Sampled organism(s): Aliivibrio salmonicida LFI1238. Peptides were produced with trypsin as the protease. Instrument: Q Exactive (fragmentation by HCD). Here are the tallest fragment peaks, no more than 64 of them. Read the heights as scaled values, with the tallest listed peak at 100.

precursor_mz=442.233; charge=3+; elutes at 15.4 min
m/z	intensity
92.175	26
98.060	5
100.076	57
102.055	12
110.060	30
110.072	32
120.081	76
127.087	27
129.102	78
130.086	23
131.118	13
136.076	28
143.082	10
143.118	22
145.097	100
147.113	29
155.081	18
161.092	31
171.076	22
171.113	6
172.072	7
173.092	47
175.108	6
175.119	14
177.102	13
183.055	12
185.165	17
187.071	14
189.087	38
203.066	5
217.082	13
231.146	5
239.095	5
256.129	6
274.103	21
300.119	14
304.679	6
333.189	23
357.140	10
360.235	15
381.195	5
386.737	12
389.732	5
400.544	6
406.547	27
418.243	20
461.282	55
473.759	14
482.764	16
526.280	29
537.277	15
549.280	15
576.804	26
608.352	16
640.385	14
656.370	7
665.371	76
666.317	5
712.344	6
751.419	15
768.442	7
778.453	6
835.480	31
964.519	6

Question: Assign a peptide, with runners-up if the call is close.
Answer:
#1 ATTSEGLGFTGRK 99%

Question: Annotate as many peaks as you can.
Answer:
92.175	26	none
98.060	5	none
100.076	57	none
102.055	12	imm(E)
110.060	30	none
110.072	32	none
120.081	76	imm(F)
127.087	27	none
129.102	78	y1-H2O
130.086	23	y1-NH3
131.118	13	none
136.076	28	none
143.082	10	none
143.118	22	int. GL-CO
145.097	100	a2
147.113	29	y1
155.081	18	b2-H2O
161.092	31	int. TS-CO
171.076	22	int. TS-H2O
171.113	6	int. GL
172.072	7	none
173.092	47	b2
175.108	6	none
175.119	14	none
177.102	13	none
183.055	12	none
185.165	17	none
187.071	14	int. EG
189.087	38	int. TS
203.066	5	none
217.082	13	int. SE
231.146	5	y4 2+
239.095	5	none
256.129	6	b3-H2O
274.103	21	int. SEG
300.119	14	none
304.679	6	y5 2+
333.189	23	y6 2+
357.140	10	none
360.235	15	y3
381.195	5	none
386.737	12	none
389.732	5	y7 2+
400.544	6	none
406.547	27	none
418.243	20	y8 2+
461.282	55	y4
473.759	14	y9-H2O 2+
482.764	16	y9 2+
526.280	29	y10 2+
537.277	15	none
549.280	15	none
576.804	26	y11 2+
608.352	16	y5
640.385	14	none
656.370	7	none
665.371	76	y6
666.317	5	none
712.344	6	none
751.419	15	none
768.442	7	none
778.453	6	y7
835.480	31	y8
964.519	6	y9

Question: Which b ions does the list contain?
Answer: b2.

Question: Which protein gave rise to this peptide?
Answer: 2-C-methyl-D-erythritol 2,4-cyclodiphosphate synthase (ispF, B6EKL5), residues 131 to 143.

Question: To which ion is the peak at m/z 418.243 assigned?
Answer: What appears at m/z 418.243 is y8 2+, namely the last 8 residues (GLGFTGRK), charge 2+.

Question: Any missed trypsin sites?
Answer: No cut occurred after R12, so the count is 1.